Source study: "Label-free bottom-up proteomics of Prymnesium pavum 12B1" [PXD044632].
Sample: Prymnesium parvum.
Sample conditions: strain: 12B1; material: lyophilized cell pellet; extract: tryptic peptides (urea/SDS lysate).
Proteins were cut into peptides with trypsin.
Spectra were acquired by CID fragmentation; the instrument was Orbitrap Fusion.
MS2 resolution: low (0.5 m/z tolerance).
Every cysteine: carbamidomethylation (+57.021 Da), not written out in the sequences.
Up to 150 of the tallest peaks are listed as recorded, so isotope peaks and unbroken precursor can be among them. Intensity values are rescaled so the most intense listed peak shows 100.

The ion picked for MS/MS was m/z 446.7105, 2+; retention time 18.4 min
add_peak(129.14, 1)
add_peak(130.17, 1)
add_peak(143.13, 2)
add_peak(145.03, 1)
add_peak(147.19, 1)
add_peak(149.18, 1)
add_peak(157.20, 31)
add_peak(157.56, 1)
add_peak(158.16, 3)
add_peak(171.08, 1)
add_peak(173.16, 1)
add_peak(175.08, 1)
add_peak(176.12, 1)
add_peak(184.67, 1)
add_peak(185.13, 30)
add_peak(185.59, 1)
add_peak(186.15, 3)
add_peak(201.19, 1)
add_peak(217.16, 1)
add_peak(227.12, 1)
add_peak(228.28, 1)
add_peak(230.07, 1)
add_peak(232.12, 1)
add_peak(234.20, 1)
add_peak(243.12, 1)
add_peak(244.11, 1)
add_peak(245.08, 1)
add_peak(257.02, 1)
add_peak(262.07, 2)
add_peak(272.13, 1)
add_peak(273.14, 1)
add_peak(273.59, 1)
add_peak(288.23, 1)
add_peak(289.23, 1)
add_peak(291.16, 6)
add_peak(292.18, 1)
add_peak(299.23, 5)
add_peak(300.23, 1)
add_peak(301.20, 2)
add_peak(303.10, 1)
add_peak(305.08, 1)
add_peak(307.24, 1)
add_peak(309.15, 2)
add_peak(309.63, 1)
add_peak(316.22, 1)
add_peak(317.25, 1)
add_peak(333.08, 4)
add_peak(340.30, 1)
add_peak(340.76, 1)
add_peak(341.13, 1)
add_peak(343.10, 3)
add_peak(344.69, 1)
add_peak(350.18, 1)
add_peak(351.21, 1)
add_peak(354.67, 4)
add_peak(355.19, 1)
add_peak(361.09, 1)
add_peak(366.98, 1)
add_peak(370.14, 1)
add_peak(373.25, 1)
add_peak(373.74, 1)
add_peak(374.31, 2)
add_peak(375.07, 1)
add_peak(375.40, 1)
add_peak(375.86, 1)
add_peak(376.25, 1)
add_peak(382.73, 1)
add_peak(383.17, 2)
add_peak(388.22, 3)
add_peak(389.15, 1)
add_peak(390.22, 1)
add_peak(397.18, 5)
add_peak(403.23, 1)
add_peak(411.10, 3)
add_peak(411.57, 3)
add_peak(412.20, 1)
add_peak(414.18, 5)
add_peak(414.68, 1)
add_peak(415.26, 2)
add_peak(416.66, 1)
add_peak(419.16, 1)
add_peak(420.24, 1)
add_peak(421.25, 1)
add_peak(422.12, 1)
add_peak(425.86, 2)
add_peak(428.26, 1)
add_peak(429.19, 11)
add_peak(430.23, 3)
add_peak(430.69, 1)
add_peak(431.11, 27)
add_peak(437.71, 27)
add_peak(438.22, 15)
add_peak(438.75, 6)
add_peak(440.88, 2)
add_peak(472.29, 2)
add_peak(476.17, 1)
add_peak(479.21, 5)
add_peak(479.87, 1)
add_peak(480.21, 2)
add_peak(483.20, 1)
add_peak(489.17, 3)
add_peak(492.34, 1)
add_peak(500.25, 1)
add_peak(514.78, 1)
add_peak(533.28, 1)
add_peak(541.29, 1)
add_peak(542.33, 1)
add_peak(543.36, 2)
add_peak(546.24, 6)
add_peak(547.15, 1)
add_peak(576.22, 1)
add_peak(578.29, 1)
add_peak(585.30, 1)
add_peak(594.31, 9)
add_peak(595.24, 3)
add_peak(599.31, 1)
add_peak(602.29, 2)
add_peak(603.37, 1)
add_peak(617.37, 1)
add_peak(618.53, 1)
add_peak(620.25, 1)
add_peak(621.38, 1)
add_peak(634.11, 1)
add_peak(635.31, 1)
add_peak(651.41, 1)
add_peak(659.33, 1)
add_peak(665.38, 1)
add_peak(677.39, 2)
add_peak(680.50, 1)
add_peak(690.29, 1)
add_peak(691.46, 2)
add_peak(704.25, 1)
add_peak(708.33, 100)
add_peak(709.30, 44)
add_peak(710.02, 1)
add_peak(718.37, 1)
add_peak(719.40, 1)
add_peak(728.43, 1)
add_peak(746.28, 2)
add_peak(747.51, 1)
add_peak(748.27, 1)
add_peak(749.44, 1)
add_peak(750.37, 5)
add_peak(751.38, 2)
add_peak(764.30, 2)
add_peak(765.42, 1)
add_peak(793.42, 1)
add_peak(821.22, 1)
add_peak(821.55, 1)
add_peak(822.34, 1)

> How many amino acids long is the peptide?
9 residues long.

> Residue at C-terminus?
K, lysine.

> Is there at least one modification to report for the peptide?
Negative.

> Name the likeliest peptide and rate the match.
AINDGMGSK
Confidence: 99%
Other candidates: -

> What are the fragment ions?
157.20 = a_2; 185.13 = b_2; 291.16 = y_3; 299.23 = b_3; 354.67 = y_7(2+); 397.18 = b_4-NH3; 414.18 = b_4; 437.71 = p-H2O(2+); 479.21 = y_5; 594.31 = y_6; 595.24 = y_6 isotope; 602.29 = b_6; 603.37 = b_6 isotope; 708.33 = y_7; 709.30 = y_7 isotope; 746.28 = b_8